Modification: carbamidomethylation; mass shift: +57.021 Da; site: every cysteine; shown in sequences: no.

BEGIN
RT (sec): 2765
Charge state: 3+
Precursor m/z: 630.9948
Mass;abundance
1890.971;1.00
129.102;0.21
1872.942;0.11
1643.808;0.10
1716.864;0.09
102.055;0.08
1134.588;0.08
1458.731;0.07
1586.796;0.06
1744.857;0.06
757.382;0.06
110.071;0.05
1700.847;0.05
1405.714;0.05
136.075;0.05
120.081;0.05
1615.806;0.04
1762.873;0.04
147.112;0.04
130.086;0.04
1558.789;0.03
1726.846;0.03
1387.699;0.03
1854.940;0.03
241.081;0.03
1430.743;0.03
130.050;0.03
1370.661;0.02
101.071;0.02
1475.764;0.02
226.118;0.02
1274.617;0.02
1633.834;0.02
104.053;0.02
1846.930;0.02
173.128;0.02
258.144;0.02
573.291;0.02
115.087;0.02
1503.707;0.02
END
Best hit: SGILDRDTMRELAQGTK (99%)
Mods: none | Formula: C77H135N25O28S | Source protein: Epiplakin (Eppk1, Q8R0W0) | Taxon: Mus musculus | Measured neutral mass: 1889.963 Da | Residues whose order the peaks leave open: S1-I3, L4-D5, R6-D7, T8-R10
Peaks accounted for: [(101.071, "immonium Q"), (102.055, "immonium E"), (104.053, "immonium M"), (129.102, "y1-H2O"), (130.086, "y1-NH3"), (147.112, "y1"), (258.144, "b3"), (573.291, "b10++"), (757.382, "b7"), (1134.588, "y10"), (1274.617, "b11"), (1370.661, "b12-NH3"), (1387.699, "b12"), (1405.714, "y12"), (1430.743, "a13"), (1458.731, "b13"), (1503.707, "y13-NH3"), (1558.789, "a14"), (1586.796, "b14"), (1615.806, "y14-H2O"), (1633.834, "y14"), (1643.808, "b15"), (1716.864, "a16"), (1726.846, "b16-H2O"), (1744.857, "b16"), (1890.971, "precursor")]

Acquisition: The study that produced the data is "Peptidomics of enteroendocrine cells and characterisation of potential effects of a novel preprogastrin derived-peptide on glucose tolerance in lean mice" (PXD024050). Derived from Mus musculus. Peptidomics of mouse enteroendocrine cells (FACS-purified NeuroD1/YFP-positive cells), gastrointestinal tissue and primary intestinal culture supernatants to identify novel gut-derived peptides. Designs include regional comparison along the gut, basal versus forskolin/IBMX/glucose-stimulated secretion, and lean versus high fat diet-fed mice. Selected candidate peptides were then tested in vivo for effects on glucose tolerance. Which protease was used? None; the peptides were measured undigested. Instrument for these spectra: Q Exactive.